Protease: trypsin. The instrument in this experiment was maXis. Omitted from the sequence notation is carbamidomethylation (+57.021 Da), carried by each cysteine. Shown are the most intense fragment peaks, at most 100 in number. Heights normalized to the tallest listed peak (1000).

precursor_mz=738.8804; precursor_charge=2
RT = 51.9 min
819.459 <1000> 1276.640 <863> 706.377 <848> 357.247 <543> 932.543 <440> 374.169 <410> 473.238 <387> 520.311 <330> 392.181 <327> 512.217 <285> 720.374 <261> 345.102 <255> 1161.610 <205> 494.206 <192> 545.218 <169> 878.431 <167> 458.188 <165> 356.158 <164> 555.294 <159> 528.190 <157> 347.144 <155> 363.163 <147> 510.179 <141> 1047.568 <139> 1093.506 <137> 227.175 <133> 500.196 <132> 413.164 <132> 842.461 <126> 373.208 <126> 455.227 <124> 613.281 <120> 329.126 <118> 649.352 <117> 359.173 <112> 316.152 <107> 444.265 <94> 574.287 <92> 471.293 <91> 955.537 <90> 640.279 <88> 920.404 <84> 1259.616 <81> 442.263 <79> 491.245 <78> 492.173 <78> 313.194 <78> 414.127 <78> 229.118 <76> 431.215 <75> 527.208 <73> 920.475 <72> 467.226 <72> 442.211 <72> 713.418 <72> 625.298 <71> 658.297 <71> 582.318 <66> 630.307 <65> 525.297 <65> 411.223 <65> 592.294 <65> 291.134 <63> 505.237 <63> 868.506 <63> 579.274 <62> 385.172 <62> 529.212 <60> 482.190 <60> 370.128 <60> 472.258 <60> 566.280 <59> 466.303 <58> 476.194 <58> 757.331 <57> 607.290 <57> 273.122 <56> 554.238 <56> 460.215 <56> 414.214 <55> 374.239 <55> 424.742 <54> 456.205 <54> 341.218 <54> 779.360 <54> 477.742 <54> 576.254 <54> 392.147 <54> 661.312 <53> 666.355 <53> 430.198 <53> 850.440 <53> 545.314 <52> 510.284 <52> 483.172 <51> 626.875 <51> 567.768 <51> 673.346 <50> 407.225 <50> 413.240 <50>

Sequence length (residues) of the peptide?
Its length is 13 residues.

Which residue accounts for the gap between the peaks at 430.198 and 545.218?
Taking the difference yields 115.020, in agreement with aspartate (D), residue mass 115.027.

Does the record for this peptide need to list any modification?
None to report.

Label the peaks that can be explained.
b(3) = 316.15 | DND internal = 345.10 | y(3) = 357.25 | b(4)-NH3 = 413.16 | ILGE internal = 413.24 | b(4) = 430.20 | IDND internal = 458.19 | y(4) = 520.31 | b(5)-H2O = 527.21 | b(5)-NH3 = 528.19 | b(5) = 545.22 | y(11)-NH3++ = 630.31 | y(5) = 649.35 | b(6) = 658.30 | y(6) = 706.38 | y(7) = 819.46 | y(8) = 932.54 | y(9) = 1047.57 | y(10) = 1161.61 | y(11)-NH3 = 1259.62 | y(11) = 1276.64

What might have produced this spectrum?
1. SIDNDILGEYPIK: very strong

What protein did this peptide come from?
Protein LUTEIN DEFICIENT 5, chloroplastic (CYP97A3, Q93VK5), residues 448 to 460 (shared; other genes: 1).